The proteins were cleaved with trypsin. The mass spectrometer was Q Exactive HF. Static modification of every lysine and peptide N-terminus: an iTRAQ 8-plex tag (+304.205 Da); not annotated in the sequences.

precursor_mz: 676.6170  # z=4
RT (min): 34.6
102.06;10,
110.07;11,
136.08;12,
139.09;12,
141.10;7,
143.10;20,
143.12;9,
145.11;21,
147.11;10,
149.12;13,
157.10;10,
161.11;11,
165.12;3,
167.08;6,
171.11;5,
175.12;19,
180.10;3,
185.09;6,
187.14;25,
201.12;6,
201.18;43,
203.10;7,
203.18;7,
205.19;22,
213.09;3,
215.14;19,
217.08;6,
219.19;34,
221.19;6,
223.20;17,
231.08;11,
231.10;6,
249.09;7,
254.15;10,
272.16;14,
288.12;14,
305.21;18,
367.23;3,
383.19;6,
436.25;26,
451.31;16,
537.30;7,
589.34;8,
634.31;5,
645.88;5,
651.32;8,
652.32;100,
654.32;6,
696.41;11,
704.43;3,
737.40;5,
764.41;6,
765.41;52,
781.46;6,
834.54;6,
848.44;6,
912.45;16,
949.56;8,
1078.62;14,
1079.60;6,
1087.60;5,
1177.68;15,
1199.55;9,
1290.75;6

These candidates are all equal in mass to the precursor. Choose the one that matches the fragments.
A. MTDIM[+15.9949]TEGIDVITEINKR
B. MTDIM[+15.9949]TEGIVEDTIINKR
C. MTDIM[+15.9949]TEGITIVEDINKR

C
Count of matched b and y ions: 10 for A, 10 for B and 16 for C.

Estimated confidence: 0.99
Fragment ions:
175.12 y1
834.54 y4
949.56 y5
1078.62 y6
1177.68 y7
589.34 y7 2+
1290.75 y8
645.88 y8 2+
696.41 y9 2+
781.46 y11 2+
436.25 b1
537.30 b2
652.32 b3
765.41 b4
912.45 b5
1199.55 b8
704.43 y3-NH3
634.31 b3-H2O
848.44 b5-CH4SO
272.16 int(GIT)
288.12 int(TEG)
102.06 imm. E
305.21 tag ion